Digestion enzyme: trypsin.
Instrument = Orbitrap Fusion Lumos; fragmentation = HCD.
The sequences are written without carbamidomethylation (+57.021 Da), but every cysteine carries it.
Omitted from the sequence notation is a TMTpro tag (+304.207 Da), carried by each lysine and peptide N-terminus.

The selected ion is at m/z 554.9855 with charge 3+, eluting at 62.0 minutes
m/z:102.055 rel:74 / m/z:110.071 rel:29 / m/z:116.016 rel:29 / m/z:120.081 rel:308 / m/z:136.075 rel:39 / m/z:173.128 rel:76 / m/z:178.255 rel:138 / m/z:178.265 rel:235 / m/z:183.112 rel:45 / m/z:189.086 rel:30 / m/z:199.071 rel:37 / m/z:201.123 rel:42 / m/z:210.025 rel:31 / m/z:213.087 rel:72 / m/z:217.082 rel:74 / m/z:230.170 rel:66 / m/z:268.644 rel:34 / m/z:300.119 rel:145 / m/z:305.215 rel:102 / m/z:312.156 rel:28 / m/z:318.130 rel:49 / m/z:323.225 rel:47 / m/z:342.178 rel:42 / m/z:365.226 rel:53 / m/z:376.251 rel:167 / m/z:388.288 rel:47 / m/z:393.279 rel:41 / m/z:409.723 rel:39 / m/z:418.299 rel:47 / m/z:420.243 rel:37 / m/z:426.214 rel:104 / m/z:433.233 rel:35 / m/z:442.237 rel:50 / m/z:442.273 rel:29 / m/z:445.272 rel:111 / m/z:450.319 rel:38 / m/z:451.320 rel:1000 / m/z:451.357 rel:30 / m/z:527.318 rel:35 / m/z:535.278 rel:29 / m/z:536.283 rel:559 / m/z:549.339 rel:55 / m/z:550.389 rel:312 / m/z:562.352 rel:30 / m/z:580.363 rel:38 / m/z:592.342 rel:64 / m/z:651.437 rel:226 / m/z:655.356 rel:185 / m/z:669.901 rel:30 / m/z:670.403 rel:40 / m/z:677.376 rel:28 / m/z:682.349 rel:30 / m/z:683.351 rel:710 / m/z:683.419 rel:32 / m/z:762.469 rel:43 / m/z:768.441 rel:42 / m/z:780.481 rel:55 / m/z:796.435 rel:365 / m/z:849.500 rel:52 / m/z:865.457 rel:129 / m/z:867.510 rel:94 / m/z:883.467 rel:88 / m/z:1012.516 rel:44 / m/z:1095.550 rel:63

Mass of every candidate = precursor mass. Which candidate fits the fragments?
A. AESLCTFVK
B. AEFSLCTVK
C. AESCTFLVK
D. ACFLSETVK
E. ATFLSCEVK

D - ACFLSETVK. Ion matches (b and y): 4 for A, 5 for B, 3 for C, 11 for D and 3 for E.

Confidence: 0.99
Fragment assignments: 451.320: y1; 550.389: y2; 651.437: y3; 780.481: y4; 867.510: y5; 376.251: b1; 536.283: b2; 683.351: b3; 796.435: b4; 883.467: b5; 1012.516: b6; 762.469: y4-H2O; 849.500: y5-H2O; 865.457: b5-H2O; 1095.550: b7-H2O; 655.356: a3; 768.441: a4; 173.128: int. LS-CO; 183.112: int. LS-H2O; 189.086: int. SE-CO; 199.071: int. SE-H2O; 201.123: int. LS; 217.082: int. SE; 300.119: int. SET-H2O; 318.130: int. SET; 102.055: Imm-E; 120.081: Imm-F; 305.215: intact tag